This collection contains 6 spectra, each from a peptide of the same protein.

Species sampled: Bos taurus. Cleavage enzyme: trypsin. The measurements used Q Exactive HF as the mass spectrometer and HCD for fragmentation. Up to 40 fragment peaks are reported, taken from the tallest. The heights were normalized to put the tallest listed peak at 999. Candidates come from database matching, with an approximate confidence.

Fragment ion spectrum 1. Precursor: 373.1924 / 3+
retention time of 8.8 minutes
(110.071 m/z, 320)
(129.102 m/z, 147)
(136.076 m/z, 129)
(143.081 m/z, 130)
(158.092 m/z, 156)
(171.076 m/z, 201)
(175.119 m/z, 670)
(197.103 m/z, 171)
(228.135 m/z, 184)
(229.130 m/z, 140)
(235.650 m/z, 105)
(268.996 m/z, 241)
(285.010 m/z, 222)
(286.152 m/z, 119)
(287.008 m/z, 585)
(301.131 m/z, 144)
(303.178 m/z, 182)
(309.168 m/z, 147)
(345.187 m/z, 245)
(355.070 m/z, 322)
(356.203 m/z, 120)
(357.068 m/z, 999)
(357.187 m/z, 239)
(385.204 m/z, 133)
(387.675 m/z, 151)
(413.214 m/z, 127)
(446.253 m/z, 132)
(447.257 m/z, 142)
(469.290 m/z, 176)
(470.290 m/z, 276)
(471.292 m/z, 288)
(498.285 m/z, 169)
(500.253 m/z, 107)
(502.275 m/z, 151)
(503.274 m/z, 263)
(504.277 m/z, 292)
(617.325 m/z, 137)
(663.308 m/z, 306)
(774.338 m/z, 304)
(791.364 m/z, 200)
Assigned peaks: Imm-H at 110.071 | a2 at 129.102 | Imm-Y at 136.076 | b3 at 228.135 | y6-NH3++ at 387.675 | y3 at 413.214 | y4 at 500.253 | y5 at 663.308 | y6-NH3 at 774.338 | y6 at 791.364
Ranked matches:
  VGAVQYSHEK	high

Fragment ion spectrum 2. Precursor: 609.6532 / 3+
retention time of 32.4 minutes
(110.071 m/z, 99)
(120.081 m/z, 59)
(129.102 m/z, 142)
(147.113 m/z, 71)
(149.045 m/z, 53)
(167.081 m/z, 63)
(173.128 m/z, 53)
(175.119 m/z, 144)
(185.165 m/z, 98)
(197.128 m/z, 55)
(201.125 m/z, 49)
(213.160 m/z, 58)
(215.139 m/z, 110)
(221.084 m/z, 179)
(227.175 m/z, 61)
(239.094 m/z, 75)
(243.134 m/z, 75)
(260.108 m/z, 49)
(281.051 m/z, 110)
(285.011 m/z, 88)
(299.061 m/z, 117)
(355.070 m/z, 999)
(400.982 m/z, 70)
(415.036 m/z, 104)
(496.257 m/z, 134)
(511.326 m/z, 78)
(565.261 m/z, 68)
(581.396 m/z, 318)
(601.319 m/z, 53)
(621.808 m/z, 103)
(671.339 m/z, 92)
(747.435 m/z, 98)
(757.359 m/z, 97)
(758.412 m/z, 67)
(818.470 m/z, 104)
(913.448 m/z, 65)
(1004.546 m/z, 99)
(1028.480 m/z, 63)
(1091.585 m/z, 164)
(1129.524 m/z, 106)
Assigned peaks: Imm-H at 110.071 | y1-H2O at 129.102 | y1 at 147.113 | b2 at 260.108 | y10++ at 565.261 | y11++ at 621.808 | y12++ at 671.339 | y6 at 757.359 | y8 at 913.448 | y9 at 1028.480 | y10 at 1129.524
Ranked matches:
  QMLIVITDGVSHDRDK	high

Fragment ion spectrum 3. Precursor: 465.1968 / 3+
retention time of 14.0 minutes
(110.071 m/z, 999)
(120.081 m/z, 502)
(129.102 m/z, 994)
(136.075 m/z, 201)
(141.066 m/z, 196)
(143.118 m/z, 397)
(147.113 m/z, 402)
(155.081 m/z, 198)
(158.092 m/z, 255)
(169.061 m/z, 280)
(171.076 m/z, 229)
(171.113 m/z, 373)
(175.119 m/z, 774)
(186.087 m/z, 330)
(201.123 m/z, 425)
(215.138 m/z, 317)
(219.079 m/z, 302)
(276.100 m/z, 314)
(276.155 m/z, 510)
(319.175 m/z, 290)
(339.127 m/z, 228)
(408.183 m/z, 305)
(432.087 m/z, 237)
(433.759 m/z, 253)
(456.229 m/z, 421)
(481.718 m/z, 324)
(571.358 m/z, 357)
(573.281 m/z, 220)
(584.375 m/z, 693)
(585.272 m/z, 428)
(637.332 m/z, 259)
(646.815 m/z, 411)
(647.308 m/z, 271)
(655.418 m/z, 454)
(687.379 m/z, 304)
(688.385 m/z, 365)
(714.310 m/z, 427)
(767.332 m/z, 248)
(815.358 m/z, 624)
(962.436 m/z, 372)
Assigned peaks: Imm-H at 110.071 | Imm-F at 120.081 | a2 at 158.092 | b2-NH3 at 169.061 | y1 at 175.119 | b2 at 186.087 | y3 at 319.175 | y7++ at 408.183 | y4 at 456.229 | y8++ at 481.718 | y5 at 585.272 | y6 at 714.310 | y7 at 815.358 | y8 at 962.436
Ranked matches:
  ANDMFTEEHGSR	high

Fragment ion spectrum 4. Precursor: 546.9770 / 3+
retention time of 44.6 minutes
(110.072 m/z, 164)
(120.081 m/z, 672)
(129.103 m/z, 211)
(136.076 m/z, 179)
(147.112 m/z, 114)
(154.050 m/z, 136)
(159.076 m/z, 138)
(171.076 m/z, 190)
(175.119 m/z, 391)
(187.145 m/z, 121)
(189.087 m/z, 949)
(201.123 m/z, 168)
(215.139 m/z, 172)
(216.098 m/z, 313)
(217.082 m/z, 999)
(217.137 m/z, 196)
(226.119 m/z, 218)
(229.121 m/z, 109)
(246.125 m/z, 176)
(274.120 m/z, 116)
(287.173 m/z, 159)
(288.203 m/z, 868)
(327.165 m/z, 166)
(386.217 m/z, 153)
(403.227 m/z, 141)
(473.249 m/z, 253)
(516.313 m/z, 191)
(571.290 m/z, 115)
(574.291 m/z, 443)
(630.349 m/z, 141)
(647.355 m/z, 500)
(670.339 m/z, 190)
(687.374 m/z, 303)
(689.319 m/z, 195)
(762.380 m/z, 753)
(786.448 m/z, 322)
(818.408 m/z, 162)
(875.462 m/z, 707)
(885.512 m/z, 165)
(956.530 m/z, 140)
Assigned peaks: b2 at 159.076 | y1 at 175.119 | b3 at 216.098 | internal-PQT at 327.165 | y4 at 386.217 | y5 at 473.249 | y6 at 574.291 | y7-NH3 at 670.339 | y7 at 687.374 | y8 at 786.448 | y9 at 885.512
Ranked matches:
  SAGVPQTLVVITSGGPR	high

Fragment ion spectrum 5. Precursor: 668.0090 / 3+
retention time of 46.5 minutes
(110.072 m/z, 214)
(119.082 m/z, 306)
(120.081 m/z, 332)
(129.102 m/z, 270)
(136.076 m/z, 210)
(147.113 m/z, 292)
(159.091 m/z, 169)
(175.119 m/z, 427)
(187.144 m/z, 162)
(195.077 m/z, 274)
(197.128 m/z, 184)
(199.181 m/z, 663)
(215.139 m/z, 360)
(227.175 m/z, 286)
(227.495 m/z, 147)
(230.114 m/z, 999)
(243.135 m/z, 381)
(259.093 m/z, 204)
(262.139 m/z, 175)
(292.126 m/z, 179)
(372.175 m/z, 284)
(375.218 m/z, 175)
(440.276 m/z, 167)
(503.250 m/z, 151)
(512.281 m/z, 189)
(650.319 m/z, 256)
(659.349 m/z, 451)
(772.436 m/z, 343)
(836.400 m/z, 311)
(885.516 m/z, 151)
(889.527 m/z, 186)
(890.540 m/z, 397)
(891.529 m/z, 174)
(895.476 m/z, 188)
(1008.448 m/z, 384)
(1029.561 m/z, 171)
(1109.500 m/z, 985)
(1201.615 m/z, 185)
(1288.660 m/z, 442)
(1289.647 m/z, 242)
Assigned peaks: Imm-H at 110.072 | Imm-F at 120.081 | y1-H2O at 129.102 | y1 at 147.113 | b2 at 230.114 | internal-LEE at 372.175 | y3 at 375.218 | y4 at 512.281 | y5 at 659.349 | y6 at 772.436 | y7 at 885.516 | y9 at 1029.561 | y11 at 1201.615 | y12 at 1288.660
Ranked matches:
  TQLEEISGDGSLIFHVEK	high
Likely also present: ILTGDWFQEAR [z=2] - y1 at 175.119 | b2 at 227.175 | y5 at 650.319 | y6 at 836.400 | y8 at 1008.448 | y9 at 1109.500

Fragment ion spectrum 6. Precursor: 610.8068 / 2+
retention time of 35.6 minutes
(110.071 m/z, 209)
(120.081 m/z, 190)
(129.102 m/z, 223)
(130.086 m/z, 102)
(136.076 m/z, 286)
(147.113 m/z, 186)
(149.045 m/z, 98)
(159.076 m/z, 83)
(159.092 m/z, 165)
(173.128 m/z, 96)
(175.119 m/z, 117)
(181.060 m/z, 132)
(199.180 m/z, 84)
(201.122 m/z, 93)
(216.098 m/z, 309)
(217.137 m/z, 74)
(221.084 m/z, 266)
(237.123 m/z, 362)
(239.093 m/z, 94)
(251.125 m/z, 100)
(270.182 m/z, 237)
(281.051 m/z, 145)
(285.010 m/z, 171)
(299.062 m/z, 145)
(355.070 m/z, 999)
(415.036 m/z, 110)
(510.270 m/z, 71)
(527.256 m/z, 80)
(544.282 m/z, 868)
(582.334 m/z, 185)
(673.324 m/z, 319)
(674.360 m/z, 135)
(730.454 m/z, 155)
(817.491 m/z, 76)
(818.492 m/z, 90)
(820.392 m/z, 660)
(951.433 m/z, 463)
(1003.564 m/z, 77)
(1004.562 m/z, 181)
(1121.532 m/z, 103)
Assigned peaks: Imm-F at 120.081 | a2 at 129.102 | y1 at 175.119 | internal-SAG at 216.098 | b3 at 270.182 | y6-NH3 at 527.256 | y6 at 544.282 | y7 at 673.324 | y8 at 820.392 | y9 at 951.433 | y11 at 1121.532
Ranked matches:
  VGIMFEPSAGGR	high

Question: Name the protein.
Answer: Collagen alpha-5(VI) chain (COL6A5, A0A3Q1LXW3).